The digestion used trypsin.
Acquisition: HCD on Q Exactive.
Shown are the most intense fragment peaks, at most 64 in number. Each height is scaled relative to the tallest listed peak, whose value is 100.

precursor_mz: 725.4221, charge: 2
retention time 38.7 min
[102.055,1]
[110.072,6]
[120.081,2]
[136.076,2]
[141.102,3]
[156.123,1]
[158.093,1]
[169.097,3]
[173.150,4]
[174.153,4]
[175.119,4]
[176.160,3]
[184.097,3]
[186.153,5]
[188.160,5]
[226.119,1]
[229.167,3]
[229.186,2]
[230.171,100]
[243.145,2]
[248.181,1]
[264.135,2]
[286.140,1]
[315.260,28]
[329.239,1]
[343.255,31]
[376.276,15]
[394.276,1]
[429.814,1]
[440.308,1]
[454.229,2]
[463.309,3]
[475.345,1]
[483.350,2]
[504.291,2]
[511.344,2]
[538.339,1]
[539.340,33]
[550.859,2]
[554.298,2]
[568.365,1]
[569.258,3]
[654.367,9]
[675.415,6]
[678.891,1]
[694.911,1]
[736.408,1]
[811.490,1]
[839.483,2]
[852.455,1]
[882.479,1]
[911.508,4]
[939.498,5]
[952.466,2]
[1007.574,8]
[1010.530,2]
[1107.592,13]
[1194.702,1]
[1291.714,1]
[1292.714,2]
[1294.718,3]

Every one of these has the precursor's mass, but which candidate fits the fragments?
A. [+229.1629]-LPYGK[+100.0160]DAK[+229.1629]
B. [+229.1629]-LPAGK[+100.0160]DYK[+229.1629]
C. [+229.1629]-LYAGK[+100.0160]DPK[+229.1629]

It's B: [+229.1629]-LPAGK[+100.0160]DYK[+229.1629]. Match counts for b and y ions: 6 for A, 13 for B and 4 for C.

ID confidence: fairly high, 90%
Peak annotations: Imm-Y = 136.08; int. PA-28 = 141.10; int. PA = 169.10; int. PAG = 226.12; whole tag = 230.17; int. GK[+100.0160] = 286.14; a1 = 315.26; b1 = 343.26; y1 = 376.28; b2 = 440.31; int. PAGK[+100.0160] = 454.23; a3 = 483.35; b3 = 511.34; y2 = 539.34; y7(2+) = 554.30; b4 = 568.37; int. PAGK[+100.0160]D = 569.26; y3 = 654.37; y4 = 882.48; b6 = 911.51; y5 = 939.50; y6 = 1010.53; y7 = 1107.59